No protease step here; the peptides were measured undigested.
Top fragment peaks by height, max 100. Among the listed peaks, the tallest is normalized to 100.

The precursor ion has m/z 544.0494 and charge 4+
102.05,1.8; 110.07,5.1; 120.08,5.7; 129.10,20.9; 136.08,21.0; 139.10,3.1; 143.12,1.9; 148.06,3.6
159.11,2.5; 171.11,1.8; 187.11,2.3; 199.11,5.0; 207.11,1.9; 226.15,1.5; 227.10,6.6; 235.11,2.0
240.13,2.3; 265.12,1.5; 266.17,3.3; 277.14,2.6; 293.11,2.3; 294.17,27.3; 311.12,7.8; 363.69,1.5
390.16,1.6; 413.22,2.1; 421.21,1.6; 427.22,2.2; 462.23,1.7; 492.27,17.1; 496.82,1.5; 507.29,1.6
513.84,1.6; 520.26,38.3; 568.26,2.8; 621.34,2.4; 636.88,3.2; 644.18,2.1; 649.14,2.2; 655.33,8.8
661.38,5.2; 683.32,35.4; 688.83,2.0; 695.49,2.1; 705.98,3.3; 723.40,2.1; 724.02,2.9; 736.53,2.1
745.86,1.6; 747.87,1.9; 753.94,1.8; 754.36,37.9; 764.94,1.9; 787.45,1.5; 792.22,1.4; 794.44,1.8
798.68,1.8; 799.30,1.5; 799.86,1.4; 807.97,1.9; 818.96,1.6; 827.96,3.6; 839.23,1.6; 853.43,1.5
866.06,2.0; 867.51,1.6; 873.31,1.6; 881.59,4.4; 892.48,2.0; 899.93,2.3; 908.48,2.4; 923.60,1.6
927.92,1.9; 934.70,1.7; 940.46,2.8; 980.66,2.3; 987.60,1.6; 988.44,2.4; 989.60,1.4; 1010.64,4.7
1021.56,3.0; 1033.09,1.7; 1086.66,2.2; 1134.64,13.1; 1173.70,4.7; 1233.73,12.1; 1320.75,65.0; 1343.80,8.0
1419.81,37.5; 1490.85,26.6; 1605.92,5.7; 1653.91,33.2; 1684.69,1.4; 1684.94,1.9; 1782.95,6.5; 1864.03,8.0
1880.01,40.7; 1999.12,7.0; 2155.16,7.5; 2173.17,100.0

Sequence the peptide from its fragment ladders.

The neutral mass calculated from the precursor m/z 544.0494 and charge 4+ is 2172.168 Da.

The y ions, taken from the C-terminus, build up from water plus a proton (19.018):
y1 148.06: +129.04 = E
y2 311.12: +163.06 = Y
y4 568.26: +257.14 = a gap (could be E + K, or R + T, in either order)
y ion 908.48: +340.22 = residues left unassigned
y ion 1021.56: +113.08 = L/I
y ion 1134.64: +113.08 = L/I
y ion 1233.73: +99.09 = V
y ion 1320.75: +87.02 = S
y ion 1419.81: +99.06 = V
y ion 1490.85: +71.04 = A
y ion 1653.91: +163.06 = Y
y ion 1782.95: +129.04 = E
y ion 1880.01: +97.06 = P
MH+ - last y ion: 293.17 = a gap (could be H + R, in either order)

b-ion ladder, read starting at the N-terminus, from a single proton (1.007):
b2 294.17: +293.16 = a gap (could be H + R, in either order)
b4 520.26: +226.09 = a gap (could be E + P, in either order)
b5 683.32: +163.06 = Y
b6 754.36: +71.04 = A
b7 853.43: +99.07 = V
b8 940.46: +87.03 = S
b ion 1605.92: +665.46 = residues left unassigned

Sequence with mass gaps: <293.16>PEYAVSVLL<340.22><257.14>YE. Any L could be I.

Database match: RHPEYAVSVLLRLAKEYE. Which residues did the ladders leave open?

Gap 293.16 -> RH (293.160)
Gap 340.22 -> RLA (340.222)
Gap 257.14 -> KE (257.138)
Peptide mass: 2172.169 Da (calculated).

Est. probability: 99%
Fragment matches:
ion	m/z
immonium E	102.05
immonium H	110.07
immonium Y	136.08
internal-AV-CO	143.12
y1	148.06
internal-AV	171.11
b3-H2O++	187.11
internal-PE-CO	199.11
internal-YA-CO	207.11
internal-PE	227.10
internal-YA	235.11
a2	266.17
b2-NH3	277.14
y2-H2O	293.11
b2	294.17
y2	311.12
internal-PEY	390.16
internal-KEY	421.21
b7++	427.22
a4	492.27
b4	520.26
y4	568.26
a5	655.33
b5	683.32
b6	754.36
b7	853.43
b15++	867.51
y7	908.48
b8	940.46
y8	1021.56
y9	1134.64
y10	1233.73
y11	1320.75
y12	1419.81
y13	1490.85
b14	1605.92
y14	1653.91
y15	1782.95
y16	1880.01
parent	2173.17